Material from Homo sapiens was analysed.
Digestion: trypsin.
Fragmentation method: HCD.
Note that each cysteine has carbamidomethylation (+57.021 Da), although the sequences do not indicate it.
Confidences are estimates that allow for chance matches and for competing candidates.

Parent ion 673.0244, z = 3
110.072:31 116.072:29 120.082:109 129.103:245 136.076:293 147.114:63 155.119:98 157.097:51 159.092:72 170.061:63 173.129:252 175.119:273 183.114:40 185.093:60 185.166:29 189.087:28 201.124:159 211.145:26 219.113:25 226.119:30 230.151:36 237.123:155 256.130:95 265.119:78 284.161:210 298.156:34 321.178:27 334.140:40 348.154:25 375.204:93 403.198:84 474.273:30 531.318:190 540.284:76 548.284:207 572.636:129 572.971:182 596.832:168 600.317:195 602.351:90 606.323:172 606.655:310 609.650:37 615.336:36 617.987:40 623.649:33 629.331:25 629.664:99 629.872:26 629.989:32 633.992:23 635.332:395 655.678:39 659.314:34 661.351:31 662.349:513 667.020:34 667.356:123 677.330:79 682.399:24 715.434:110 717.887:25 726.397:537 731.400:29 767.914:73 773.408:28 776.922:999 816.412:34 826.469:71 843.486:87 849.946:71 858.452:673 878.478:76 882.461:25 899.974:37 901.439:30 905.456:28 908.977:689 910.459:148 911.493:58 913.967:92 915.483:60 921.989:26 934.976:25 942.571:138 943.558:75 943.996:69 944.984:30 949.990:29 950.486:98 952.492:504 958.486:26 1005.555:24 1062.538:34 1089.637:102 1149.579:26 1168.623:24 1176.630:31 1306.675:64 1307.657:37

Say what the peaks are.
[(776.922, "y12++"), (908.977, "y14++"), (858.452, "y13++"), (726.397, "y11++"), (662.349, "y10++"), (952.492, "y15++"), (635.332, "y15+++"), (606.655, "y14+++ isotope"), (136.076, "imm(Y)"), (175.119, "y1"), (173.129, "a2"), (284.161, "b3-H2O"), (548.284, "y4"), (572.971, "y13+++ isotope"), (606.323, "y14+++"), (596.832, "y9++"), (201.124, "b2"), (237.123, "internal TY-CO"), (572.636, "y13+++"), (667.356, "p-NH3+++"), (120.082, "imm(F)"), (677.330, "y5"), (265.119, "internal TY"), (540.284, "y8++"), (767.914, "y12-H2O++"), (849.946, "y13-NH3++"), (1306.675, "y10-NH3"), (183.114, "b2-H2O"), (899.974, "y14-H2O++"), (230.151, "internal TK"), (667.020, "p-H2O+++"), (659.314, "y5-H2O"), (1062.538, "y8-NH3"), (226.119, "y3++"), (474.273, "internal TKML"), (189.087, "internal ST"), (717.887, "y11-NH3++")]

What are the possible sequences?
LSTYTKMLFVREPFER, high